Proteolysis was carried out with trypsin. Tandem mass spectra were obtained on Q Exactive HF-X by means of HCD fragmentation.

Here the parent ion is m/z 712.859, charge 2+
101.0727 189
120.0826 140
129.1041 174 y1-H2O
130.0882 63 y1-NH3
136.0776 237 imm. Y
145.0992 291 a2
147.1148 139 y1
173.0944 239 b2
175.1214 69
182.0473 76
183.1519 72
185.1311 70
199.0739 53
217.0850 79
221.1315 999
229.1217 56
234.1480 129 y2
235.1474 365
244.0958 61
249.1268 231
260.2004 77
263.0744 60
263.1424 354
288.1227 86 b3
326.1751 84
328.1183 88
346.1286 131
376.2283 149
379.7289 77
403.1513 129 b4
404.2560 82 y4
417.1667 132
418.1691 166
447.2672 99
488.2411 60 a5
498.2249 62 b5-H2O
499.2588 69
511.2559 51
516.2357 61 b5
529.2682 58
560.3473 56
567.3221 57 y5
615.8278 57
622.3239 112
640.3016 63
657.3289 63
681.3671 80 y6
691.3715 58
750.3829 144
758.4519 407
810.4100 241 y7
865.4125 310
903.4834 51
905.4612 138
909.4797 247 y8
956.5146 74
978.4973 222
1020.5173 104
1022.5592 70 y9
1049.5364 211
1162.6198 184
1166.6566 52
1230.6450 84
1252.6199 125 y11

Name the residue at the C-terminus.
Residue: lysine (K).

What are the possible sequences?
TADDLVENYGISK (99%)
Another precursor seems to contribute: YVLAIDQGTTSTR/2 at m/z 712.88, with 175.1214: y1; 263.1424: b2; 376.2283: b3; 447.2672: b4; 622.3239: y6; 750.3829: y7; 865.4125: y8; 978.4973: y9; 1049.5364: y10; 1162.6198: y11